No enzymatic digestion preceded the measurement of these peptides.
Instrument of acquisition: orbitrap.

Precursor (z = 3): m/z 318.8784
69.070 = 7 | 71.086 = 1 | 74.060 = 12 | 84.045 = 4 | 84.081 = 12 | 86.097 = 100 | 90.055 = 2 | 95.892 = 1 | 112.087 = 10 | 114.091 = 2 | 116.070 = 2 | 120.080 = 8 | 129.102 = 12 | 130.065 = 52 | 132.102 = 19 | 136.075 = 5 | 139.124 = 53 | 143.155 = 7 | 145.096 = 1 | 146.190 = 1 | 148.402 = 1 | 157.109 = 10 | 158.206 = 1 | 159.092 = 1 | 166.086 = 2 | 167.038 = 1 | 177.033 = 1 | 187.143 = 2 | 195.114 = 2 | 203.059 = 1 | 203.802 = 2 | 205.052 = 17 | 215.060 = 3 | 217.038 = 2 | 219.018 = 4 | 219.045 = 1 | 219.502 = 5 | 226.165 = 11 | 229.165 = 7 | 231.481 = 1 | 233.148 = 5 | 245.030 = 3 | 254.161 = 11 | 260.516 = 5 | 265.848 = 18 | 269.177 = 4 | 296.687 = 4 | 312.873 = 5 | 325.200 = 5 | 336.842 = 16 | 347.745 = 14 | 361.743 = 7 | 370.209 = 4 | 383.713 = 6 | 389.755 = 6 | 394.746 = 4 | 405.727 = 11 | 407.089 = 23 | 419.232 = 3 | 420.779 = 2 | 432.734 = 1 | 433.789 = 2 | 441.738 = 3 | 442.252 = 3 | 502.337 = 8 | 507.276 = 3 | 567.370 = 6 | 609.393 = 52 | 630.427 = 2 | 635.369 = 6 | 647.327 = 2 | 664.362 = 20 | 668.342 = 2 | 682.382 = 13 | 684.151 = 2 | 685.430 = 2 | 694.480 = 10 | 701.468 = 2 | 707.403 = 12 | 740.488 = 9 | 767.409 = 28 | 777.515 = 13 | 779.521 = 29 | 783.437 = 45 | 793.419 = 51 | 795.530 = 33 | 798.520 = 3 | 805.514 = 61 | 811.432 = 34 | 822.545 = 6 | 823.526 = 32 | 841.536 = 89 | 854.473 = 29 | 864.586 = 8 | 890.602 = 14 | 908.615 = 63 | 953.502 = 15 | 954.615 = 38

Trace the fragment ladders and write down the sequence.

With m/z 318.8784 and charge 3+, the precursor has a neutral mass of 953.613 Da.

y series, C-terminal end first, starting from the mass of water plus a proton (19.018):
y1 132.102: +113.084 = L/I
y2 233.148: +101.046 = T
y4 502.337: +269.189 = a gap that fits L/I + R (order open)
y5 630.427: +128.090 = K
y6 701.468: +71.041 = A
y7 798.520: +97.052 = P
Step from the last y ion to MH+: 156.10 = R

b-ion series, N-terminus onward, starting at 1.007 (a proton):
b2 254.161: +253.154 = a gap that fits P + R (order open)
b3 325.200: +71.039 = A
b5 609.393: +284.193 = a gap that fits K + R (order open)
b7 823.526: +214.133 = a gap that fits L/I + T (order open)
What remains between the final b ion and the whole peptide (MH+, less water)? 113.08 = L/I

Given the precursor mass, the b ion at 609.393 and the y ion at 502.337 break bonds that are 156.10 apart: R
Given the precursor mass, the b ion at 609.393 and the y ion at 233.148 break bonds that are 113.09 apart: L/I

We match the spectrum to RPAKRITI, calculated mass 953.613 Da. The steps do not tell L from I, so the letters chosen there are not shown by the ladders.

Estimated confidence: 99%
Assigned peaks: y1 = 132.102; y2 = 233.148; y4 = 502.337; y5 = 630.427; y6 = 701.468; y7 = 798.520; b2 = 254.161; b3 = 325.200; b5 = 609.393; b6++ = 361.743; b7 = 823.526; y1-H2O = 114.091; b5-NH3++ = 296.687; b7-H2O = 805.514; a2 = 226.165; a7 = 795.530; precursor-H2O+++ = 312.873; precursor = 954.615; immonium T = 74.060; immonium K-NH3 = 84.081; immonium L/I = 86.097; immonium R-NH3 = 112.087